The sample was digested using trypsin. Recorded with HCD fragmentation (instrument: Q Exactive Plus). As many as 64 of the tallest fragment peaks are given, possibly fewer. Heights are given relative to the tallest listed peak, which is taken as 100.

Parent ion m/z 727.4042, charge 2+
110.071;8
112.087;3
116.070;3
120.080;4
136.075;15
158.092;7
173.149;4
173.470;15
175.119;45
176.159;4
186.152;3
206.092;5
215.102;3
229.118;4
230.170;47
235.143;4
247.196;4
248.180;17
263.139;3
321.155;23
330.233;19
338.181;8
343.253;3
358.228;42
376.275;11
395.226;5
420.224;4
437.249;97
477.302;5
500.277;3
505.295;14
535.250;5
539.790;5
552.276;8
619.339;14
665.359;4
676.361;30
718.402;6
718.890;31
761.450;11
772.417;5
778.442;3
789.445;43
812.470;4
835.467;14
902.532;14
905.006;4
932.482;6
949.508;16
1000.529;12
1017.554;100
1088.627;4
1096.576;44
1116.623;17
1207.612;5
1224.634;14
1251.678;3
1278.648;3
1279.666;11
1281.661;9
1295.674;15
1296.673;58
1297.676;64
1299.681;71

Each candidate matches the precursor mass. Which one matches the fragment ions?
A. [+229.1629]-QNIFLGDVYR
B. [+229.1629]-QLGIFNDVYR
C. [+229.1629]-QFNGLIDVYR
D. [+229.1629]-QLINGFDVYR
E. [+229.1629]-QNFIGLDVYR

It's C: [+229.1629]-QFNGLIDVYR. Matched fragment ions of the b and y series: 10 for A, 10 for B, 17 for C, 10 for D and 14 for E.

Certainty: 99%
Matched peaks: immonium R-NH3 112.087, immonium F 120.080, immonium Y 136.075, y1-NH3 158.092, y1 175.119, internal DV 215.102, internal ID 229.118, whole tag 230.170, internal VY-CO 235.143, internal VY 263.139, y2-NH3 321.155, a1 330.233, y2 338.181, b1 358.228, y3-NH3 420.224, y3 437.249, a2 477.302, b2 505.295, y4-NH3 535.250, y9-H2O 2+ 539.790, y4 552.276, b3 619.339, y5 665.359, b4 676.361, precursor-H2O 2+ 718.402, precursor-NH3 2+ 718.890, a5 761.450, b5-NH3 772.417, y6 778.442, b5 789.445, y7 835.467, b6 902.532, y8-NH3 932.482, y8 949.508, b7-NH3 1000.529, b7 1017.554, a8 1088.627, y9 1096.576, b8 1116.623